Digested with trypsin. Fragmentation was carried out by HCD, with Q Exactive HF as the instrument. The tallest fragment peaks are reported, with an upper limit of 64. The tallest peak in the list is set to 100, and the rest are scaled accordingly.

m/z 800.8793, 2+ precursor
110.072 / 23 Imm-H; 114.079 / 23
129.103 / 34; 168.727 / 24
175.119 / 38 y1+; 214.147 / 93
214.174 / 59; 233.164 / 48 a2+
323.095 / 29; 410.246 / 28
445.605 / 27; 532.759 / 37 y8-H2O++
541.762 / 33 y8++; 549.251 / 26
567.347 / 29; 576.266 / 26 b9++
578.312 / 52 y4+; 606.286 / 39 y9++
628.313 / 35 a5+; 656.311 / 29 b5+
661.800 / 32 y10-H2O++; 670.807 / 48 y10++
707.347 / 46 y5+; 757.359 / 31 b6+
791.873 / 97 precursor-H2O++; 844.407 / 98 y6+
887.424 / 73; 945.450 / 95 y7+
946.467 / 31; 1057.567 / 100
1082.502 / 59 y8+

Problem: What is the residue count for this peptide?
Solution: Peptide length = 12 residues.

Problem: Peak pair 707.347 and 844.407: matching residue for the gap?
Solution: The spacing of 137.060 matches histidine (H), whose residue mass is 137.059.

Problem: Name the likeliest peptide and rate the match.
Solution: FLEEHTHEQQFR (0.99)